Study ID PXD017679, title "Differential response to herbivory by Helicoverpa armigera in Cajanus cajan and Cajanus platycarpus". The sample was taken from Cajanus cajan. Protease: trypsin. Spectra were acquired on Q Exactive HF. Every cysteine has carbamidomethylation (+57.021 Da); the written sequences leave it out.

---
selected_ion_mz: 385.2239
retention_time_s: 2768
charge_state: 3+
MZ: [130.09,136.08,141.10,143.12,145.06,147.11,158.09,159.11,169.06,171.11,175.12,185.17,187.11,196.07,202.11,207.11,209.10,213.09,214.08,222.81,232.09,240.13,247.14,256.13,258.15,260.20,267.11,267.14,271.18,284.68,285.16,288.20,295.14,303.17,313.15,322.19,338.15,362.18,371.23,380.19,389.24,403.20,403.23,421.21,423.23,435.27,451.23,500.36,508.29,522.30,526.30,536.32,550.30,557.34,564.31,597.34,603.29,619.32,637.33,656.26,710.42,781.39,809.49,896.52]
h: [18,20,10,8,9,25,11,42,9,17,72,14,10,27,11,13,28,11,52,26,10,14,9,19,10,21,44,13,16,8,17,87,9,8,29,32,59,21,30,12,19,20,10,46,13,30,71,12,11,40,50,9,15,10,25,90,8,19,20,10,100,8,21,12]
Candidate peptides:
1. IGSSVIAHELK, probability 0.99
PTMs: none; Monoisotopic mass: 1152.6503 Da; Precursor mass error: -0.3 ppm; Backbone bonds with an ion: 9 of 10; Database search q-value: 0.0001; Protein: Acetyl-CoA carboxylase (KK1_025241, A0A151SDE1); Organism: Cajanus cajan; Neutral mass: 1152.650 Da
Matched peaks: y1 = 147.11, y2 = 260.20, y3 = 389.24, y4 = 526.30, y5 = 597.34, y6 = 710.42, y7 = 809.49, y8 = 896.52, b2 = 171.11, b3 = 258.15, y1-NH3 = 130.09, y3-H2O = 371.23, y4-H2O = 508.29, b3-H2O = 240.13, a2 = 143.12, GSS-H2O internal = 214.08, GSS internal = 232.09, IAH internal = 322.19, AHE internal = 338.15, HEL-H2O internal = 362.18, HEL internal = 380.19, IAHE internal = 451.23